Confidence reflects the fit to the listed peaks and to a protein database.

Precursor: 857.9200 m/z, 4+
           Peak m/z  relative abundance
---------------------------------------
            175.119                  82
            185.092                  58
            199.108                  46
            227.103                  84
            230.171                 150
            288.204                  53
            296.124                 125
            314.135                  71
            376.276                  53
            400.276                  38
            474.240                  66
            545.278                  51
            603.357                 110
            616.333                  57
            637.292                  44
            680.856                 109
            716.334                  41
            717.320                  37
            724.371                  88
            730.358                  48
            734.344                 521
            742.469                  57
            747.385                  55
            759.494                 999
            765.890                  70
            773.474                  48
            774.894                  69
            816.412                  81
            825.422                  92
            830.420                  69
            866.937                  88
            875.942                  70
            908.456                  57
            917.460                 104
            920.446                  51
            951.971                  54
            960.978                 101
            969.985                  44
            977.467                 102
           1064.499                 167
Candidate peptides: {"[TMT6plex]-EDK[TMT6plex]SPSEESTTTTSPESISGSVPSSGSSGR": "90%"}
Mods: a TMT 6/10/11-plex tag on the N-terminus and a TMT 6/10/11-plex tag on K3
Molecular formula: C133[13C]8H232N36[15N]2O60
Backbone bonds with an ion: 14 of 29
Protein: UV excision repair protein RAD23 homolog A (Rad23a, P54726)
Location: 120-149
Observed mass: 3427.651 Da
Residues whose order the peaks leave open: E1-D2, K3-E7, T13-S14, P15-I18, S21-V22, S24-G29
Peak identities: y8 734.344, y12 1064.499, whole tag 230.171, int PSE-H2O 296.124, b8 2+ 680.856, b13-H2O 2+ 917.460, y11 977.467, b14-H2O 2+ 960.978, b11 2+ 825.422, b12-H2O 2+ 866.937, b9 2+ 724.371, int PE 227.103, y1 175.119, b11-H2O 2+ 816.412, int PSE 314.135, b12 2+ 875.942, b10-H2O 2+ 765.890, b10 2+ 774.894, b2 474.240, int SP 185.092, b7 2+ 616.333, y10 920.446, int PE-CO 199.108, y7 637.292, b14 2+ 969.985, y8-H2O 716.334, y8-NH3 717.320

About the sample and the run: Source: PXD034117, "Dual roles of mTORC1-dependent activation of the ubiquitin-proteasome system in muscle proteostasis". This one is from Mus musculus. Conditions of this sample: material: skeletal muscle. Protease for the digest: trypsin. The mass spectrometer was Q Exactive HF.